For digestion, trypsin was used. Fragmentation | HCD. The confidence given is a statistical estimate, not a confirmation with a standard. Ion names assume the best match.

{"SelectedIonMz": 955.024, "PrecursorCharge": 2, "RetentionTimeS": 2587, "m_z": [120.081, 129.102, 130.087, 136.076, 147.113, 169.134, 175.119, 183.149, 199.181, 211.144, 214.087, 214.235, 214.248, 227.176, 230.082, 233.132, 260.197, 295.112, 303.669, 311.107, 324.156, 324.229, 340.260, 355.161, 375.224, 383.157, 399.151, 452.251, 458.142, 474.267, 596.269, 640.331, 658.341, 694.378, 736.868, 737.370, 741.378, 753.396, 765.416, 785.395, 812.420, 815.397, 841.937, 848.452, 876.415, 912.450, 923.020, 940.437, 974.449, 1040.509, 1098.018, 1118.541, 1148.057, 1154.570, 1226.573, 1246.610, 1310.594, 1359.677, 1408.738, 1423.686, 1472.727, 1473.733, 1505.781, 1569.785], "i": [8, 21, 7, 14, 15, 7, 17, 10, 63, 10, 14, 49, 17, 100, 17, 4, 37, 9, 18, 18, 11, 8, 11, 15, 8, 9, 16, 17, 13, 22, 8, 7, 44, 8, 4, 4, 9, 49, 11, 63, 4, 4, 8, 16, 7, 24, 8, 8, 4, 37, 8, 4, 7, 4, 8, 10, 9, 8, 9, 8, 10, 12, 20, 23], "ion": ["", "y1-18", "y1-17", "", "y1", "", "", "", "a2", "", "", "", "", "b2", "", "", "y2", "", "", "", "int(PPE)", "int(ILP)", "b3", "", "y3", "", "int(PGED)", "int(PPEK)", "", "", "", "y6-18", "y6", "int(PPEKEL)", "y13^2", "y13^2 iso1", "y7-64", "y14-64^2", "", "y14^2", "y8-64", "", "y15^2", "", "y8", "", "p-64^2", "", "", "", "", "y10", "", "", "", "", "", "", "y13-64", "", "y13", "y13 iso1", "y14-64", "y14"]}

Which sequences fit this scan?
IILPPEKELAM(+15.99)PGEDLK
How sure: 99%

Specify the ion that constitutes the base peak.
The peak at m/z 227.176 belongs to b2, i.e. the first 2 residues (II), charge 1+.

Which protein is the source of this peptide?
Elongation factor Tu, mitochondrial (TUFM, P49411, Homo sapiens), residues 392 to 408.

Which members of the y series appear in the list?
y1, y2, y3, y6, y8, y10, y13, y14 and y15.

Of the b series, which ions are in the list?
b2 and b3.